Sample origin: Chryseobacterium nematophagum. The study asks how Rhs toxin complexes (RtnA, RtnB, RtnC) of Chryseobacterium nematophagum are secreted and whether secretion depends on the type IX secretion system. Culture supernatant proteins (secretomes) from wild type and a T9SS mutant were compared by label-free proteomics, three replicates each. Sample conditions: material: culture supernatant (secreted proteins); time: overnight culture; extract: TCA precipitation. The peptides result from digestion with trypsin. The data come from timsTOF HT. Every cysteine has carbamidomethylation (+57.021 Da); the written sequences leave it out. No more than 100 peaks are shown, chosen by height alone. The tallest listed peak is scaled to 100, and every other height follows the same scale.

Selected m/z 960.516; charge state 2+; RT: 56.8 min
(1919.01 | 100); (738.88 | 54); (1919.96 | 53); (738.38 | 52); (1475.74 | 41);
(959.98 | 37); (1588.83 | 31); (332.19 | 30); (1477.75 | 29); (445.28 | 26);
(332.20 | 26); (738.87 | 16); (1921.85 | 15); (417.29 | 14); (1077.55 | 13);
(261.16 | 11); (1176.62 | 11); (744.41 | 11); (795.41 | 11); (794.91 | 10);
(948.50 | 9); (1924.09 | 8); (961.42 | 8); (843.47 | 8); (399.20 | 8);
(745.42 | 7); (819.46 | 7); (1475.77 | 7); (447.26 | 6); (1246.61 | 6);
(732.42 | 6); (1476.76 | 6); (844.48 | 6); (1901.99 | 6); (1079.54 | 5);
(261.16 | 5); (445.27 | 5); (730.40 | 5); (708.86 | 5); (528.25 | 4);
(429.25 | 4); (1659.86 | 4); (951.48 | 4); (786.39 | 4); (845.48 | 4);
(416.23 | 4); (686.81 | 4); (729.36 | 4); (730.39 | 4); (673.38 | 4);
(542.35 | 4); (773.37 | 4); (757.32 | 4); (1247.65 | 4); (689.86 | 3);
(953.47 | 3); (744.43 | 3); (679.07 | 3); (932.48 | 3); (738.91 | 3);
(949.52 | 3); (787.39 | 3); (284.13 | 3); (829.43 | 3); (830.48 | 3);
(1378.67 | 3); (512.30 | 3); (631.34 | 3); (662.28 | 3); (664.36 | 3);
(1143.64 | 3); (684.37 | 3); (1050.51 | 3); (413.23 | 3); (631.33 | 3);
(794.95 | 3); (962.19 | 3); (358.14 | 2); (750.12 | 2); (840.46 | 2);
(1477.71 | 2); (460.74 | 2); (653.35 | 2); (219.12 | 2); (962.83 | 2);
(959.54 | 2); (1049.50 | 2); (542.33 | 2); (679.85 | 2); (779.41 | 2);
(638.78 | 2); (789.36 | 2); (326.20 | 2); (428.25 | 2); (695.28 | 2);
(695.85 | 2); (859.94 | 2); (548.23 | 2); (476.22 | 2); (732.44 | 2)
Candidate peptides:
1. LFALPMAVEESSVVAAASK (confidence 0.99)
Modifications: none
Calculated monoisotopic mass: 1919.0074 Da
Explained intensity: 44%
Cleavages seen: 11 of 18
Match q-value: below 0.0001
Protein: 3-hydroxy-3-methylglutaryl coenzyme A reductase (D1632_16765, A0A3M7L5U3)
Position in protein: 77-95
Species: Chryseobacterium nematophagum
Precursor neutral mass: 1919.017 Da
Order not fixed by the main ion series: L1-F2, S12-V14, A15-K19
Peak annotations: y15++ M+1 at 738.88, y15++ at 738.38, y15 at 1475.74, y16 at 1588.83, b3 at 332.19, b4 at 445.28, a4 at 417.29, y11 at 1077.55, y12 at 1176.62, b7 at 744.41, y16++ M+1 at 795.41, y16++ at 794.91, y10 at 948.50, b8 at 843.47, internal PMAV at 399.20, y9 at 819.46, y5 at 447.26, y8 at 732.42, b8 M+1 at 844.48, b2 at 261.16, internal PMAVE at 528.25, y5-H2O at 429.25, y17 at 1659.86, b8 M+2 at 845.48, y15-H2O++ at 729.36, b6 at 673.38, y13 at 1247.65, y14++ at 689.86, y14 at 1378.67, b5 at 542.33